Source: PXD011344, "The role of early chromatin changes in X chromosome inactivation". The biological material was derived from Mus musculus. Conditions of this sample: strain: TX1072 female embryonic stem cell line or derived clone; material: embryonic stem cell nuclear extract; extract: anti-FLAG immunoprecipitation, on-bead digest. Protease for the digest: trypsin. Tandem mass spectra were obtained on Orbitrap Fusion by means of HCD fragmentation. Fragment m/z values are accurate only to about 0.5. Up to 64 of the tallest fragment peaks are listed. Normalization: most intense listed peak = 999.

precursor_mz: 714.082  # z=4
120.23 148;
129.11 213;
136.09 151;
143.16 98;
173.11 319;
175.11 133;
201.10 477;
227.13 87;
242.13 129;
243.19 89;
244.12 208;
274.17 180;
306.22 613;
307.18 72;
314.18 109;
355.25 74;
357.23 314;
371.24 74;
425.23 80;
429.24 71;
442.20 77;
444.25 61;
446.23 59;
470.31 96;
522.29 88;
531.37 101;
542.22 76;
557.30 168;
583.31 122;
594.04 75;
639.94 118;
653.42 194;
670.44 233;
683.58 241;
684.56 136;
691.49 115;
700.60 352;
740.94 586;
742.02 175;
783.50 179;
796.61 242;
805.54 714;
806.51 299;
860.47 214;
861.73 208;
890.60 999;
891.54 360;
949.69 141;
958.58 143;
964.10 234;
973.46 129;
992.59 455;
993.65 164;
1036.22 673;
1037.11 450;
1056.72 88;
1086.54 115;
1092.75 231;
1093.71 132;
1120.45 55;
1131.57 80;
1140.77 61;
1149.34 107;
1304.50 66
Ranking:
  AELDQLLSGFGLEDSASSHKDMTDMR: 99%
Modifications: none; Molecular formula: C118H189N33O45S2; Explained intensity: 57%; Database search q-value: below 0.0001; Species: Mus musculus; Order not shown by the fragments: A1-E2, A16-S17, S18-M22, T23-D24
Annotated peaks: y16++ (890.60); y14++ (805.54); y19++ (1036.22); y2+ (306.22); y13++ (740.94); b2+ (201.10); y18++ (992.59); a2+ (173.11); y14-H2O++ (796.61); y12++ (683.58); y17++ (964.10); b6+ (670.44); y20++ (1092.75); y5+ or b6-NH3+ (653.42); b7+ (783.50); b5+ (557.30); imm F (120.23); y1+ (175.11); y11++ (639.94); b3+ (314.18); y21++ (1149.34); y4+ (522.29); b11+ (1131.57); y16+++ (594.04); b4+ (429.24); y9+ (1120.45)